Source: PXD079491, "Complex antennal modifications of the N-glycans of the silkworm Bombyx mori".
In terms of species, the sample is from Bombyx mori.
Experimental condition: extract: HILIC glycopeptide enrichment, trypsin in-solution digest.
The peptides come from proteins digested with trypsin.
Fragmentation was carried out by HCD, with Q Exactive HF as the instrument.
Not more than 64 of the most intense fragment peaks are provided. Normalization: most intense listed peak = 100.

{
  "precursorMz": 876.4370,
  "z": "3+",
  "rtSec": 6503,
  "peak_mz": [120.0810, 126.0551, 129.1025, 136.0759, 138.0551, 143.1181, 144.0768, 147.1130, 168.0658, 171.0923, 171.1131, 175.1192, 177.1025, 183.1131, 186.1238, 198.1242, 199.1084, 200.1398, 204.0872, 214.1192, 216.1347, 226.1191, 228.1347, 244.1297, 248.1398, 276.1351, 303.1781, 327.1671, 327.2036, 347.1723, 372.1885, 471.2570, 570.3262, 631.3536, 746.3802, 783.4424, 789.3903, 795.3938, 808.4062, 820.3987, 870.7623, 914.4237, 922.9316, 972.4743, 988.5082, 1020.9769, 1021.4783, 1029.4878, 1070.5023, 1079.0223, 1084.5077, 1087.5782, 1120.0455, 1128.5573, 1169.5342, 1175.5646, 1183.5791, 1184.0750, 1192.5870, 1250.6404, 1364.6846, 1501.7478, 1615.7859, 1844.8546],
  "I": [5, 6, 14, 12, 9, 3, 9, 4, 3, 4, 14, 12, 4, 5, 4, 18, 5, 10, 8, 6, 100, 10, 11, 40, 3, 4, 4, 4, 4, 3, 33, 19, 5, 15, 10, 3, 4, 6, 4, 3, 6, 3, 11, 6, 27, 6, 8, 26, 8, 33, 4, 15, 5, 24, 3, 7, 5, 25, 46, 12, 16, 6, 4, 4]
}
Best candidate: (+57.02)-SVQVVNVNDNHNYVLEDNTLQR, moderate, 70%; else none of these, very low, 30%
Neutral mass: 2626.289 Da
Assignments:
| m/z | ion |
|---|---|
| 136.0759 | imm. Y |
| 175.1192 | y1 |
| 186.1238 | internal VN-CO |
| 200.1398 | internal VQ-CO |
| 214.1192 | internal VN |
| 216.1347 | a2 |
| 226.1191 | b2-H2O |
| 228.1347 | internal VQ |
| 244.1297 | b2 |
| 303.1781 | y2 |
| 327.2036 | internal VQV |
| 372.1885 | b3 |
| 471.2570 | b4 |
| 570.3262 | b5 |
| 631.3536 | y5 |
| 746.3802 | y6 |
| 783.4424 | b7 |
| 795.3938 | y20³⁺ |
| 820.3987 | b14²⁺ |
| 870.7623 | parent-NH3³⁺ |
| 914.4237 | y15-NH3²⁺ |
| 922.9316 | y15²⁺ |
| 972.4743 | y16²⁺ |
| 988.5082 | y8 |
| 1020.9769 | y17-NH3²⁺ |
| 1021.4783 | y17-NH3²⁺ M+1 |
| 1029.4878 | y17²⁺ |
| 1070.5023 | y18-NH3²⁺ |
| 1079.0223 | y18²⁺ |
| 1087.5782 | y9 |
| 1120.0455 | y19-NH3²⁺ |
| 1128.5573 | y19²⁺ |
| 1183.5791 | y20-H2O²⁺ |
| 1184.0750 | y20-NH3²⁺ |
| 1192.5870 | y20²⁺ |
| 1250.6404 | y10 |
| 1364.6846 | y11 |
| 1501.7478 | y12 |
| 1615.7859 | y13 |
| 1844.8546 | y15 |